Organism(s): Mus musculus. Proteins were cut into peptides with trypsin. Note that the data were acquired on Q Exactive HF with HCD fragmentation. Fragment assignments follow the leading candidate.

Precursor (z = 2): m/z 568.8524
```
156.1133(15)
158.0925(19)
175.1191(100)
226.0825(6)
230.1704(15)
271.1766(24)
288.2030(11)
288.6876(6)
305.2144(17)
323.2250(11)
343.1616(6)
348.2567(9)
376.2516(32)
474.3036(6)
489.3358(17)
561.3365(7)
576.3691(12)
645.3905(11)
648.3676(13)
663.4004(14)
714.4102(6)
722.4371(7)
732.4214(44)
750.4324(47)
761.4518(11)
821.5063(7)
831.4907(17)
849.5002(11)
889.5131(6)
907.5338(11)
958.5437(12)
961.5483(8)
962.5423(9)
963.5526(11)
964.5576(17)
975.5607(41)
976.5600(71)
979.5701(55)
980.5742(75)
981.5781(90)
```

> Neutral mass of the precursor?
A neutral mass of 1135.690 Da follows from (m/z − 1.00728) × 2.

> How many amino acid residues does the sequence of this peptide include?
The peptide is 8 residues long.

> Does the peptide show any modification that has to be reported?
Yes, it bears a TMTpro tag on the N-terminus.

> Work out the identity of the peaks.
- y1-NH3, 158.09
- y1, 175.12
- y2-NH3, 271.18
- y2, 288.20
- whole tag, 305.21
- a1, 348.26
- b1, 376.25
- y4, 474.30
- b2, 489.34
- y5, 561.34
- b3, 576.37
- b4-H2O, 645.39
- y6, 648.37
- b4, 663.40
- a5, 722.44
- b5-H2O, 732.42
- b5, 750.43
- y7, 761.45
- a6, 821.51
- b6-H2O, 831.49
- b6, 849.50

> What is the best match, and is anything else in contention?
[TMTpro]-ALSSSVIR
Probability correct: 0.99
Other candidates: none close

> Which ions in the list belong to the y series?
y1, y2, y4, y5, y6 and y7.

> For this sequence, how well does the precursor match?
Calc. m/z 568.8516, error +1.5 ppm.

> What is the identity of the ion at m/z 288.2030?
Peak at m/z 288.2030, assigned y2: the last 2 residues (IR), charge 1+.